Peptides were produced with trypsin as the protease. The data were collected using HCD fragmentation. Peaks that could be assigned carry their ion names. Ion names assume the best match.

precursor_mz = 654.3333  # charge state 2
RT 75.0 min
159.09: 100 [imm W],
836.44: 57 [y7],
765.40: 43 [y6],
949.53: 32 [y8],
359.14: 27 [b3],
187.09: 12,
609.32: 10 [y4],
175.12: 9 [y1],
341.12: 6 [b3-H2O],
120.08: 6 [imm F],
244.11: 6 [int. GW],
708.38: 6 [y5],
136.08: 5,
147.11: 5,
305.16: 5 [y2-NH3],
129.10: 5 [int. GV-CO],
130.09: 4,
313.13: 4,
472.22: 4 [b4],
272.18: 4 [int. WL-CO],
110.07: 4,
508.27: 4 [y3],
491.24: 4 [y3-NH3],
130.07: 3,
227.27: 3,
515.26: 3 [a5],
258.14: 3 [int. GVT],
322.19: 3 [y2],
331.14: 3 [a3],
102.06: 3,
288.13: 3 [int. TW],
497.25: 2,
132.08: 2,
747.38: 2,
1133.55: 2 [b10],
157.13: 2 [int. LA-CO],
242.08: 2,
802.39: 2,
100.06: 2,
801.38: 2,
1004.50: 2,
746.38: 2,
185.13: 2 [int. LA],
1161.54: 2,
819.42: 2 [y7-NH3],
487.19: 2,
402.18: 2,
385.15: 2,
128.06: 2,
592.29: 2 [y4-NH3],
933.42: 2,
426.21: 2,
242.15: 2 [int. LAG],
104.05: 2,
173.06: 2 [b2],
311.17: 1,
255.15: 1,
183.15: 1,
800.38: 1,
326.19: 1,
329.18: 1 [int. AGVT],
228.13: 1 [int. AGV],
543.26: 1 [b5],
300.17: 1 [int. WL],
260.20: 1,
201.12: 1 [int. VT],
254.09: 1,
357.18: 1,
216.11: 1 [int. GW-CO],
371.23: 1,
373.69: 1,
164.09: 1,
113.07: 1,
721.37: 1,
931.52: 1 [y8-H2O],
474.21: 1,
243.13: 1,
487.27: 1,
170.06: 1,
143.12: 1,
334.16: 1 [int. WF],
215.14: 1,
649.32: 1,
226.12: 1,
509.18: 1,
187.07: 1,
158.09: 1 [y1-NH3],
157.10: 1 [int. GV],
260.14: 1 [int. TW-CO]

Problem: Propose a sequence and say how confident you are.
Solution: DGWLAGVTWFR [confident]

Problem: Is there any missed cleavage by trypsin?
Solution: None present.

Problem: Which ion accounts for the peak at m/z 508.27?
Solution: The peak at m/z 508.27 is y3: the last 3 residues (WFR), charge 1+.